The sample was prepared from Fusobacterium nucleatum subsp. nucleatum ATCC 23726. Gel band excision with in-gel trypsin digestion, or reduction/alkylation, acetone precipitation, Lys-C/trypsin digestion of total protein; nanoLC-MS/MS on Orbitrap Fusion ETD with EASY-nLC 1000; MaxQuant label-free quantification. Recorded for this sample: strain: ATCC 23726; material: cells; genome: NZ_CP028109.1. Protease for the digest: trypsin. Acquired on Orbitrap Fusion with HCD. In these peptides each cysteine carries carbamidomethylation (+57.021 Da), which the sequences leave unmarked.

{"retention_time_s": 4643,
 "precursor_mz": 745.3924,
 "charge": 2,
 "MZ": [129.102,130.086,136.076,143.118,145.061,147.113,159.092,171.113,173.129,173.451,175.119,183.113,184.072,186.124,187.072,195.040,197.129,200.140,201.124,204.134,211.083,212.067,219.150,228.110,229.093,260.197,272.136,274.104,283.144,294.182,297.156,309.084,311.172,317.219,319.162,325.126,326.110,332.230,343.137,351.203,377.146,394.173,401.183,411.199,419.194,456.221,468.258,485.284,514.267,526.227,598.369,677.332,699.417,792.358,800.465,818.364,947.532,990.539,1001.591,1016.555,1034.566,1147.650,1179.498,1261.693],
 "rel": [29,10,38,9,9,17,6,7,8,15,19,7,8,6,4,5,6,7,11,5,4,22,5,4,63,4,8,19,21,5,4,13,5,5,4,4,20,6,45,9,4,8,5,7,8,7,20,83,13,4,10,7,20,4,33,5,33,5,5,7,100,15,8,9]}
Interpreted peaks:
m/z 175.119: y1
m/z 485.284: y4
m/z 598.369: y5
m/z 699.417: y6
m/z 800.465: y7
m/z 947.532: y8
m/z 1034.566: y9
m/z 1147.650: y10
m/z 1261.693: y11
m/z 229.093: b2
m/z 343.137: b3
m/z 456.221: b4
m/z 272.136: y2-NH3
m/z 468.258: y4-NH3
m/z 1016.555: y9-H2O
m/z 211.083: b2-H2O
m/z 212.067: b2-NH3
m/z 325.126: b3-H2O
m/z 326.110: b3-NH3
m/z 526.227: b5-NH3
m/z 173.129: internal IS-CO
m/z 183.113: internal IS-H2O
m/z 197.129: internal PV
m/z 201.124: internal IS
m/z 311.172: internal PVN
Top candidate: NNNISFTTIPVNR (confidence 99%)
Theoretical neutral mass: 1488.7685 Da
Explained intensity: 61%
Backbone bonds with an ion: 9 of 12
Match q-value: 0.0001
Protein: Pyridoxamine 5'-phosphate oxidase family protein (pdxH, D5RES8)
Observed mass: 1488.770 Da